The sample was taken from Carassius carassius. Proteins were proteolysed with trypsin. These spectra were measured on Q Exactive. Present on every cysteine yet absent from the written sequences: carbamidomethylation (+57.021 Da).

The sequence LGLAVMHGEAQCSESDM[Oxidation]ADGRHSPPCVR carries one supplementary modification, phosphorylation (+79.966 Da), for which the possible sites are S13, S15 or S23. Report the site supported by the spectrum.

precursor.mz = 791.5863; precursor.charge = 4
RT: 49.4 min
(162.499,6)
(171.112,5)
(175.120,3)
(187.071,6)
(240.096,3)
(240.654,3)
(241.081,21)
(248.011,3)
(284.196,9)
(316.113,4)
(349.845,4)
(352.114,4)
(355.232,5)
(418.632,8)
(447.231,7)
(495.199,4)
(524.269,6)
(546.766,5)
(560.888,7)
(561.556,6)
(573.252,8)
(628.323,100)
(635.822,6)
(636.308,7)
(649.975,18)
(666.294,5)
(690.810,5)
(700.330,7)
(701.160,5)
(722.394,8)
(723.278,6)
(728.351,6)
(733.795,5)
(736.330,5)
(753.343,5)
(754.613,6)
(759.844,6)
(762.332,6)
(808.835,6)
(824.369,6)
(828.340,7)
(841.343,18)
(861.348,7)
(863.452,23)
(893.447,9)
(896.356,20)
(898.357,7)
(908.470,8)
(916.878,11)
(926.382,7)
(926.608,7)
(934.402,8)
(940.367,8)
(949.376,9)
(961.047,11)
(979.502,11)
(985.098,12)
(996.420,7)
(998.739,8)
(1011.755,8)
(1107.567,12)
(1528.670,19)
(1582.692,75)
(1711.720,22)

It is on S23, making the peptide LGLAVMHGEAQCSESDM[Oxidation]ADGRHS[Phospho]PPCVR. Compatible with y9++ at 573.252, y11++ at 666.294 and b17++ at 916.878: S23. Not compatible: S15. The ions y14+++ at 560.888, y9++ at 573.252 and b17++ at 916.878 fit S23 and not S13.

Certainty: firm
Peaks accounted for:
ion	m/z
y5	628.32
y14-H3PO4	1582.69
y15-H3PO4	1711.72
y15-H2O++	896.36
b11	1107.57
b10	979.50
b17++	916.88
b3	284.20
b7	722.39
b9	908.47
y16-NH3++	940.37
y9++	573.25
y14+++	560.89
internal-GE	187.07
y9-H3PO4++	524.27
y11++	666.29
b2	171.11
y12-H3PO4++	690.81
b4	355.23
y1	175.12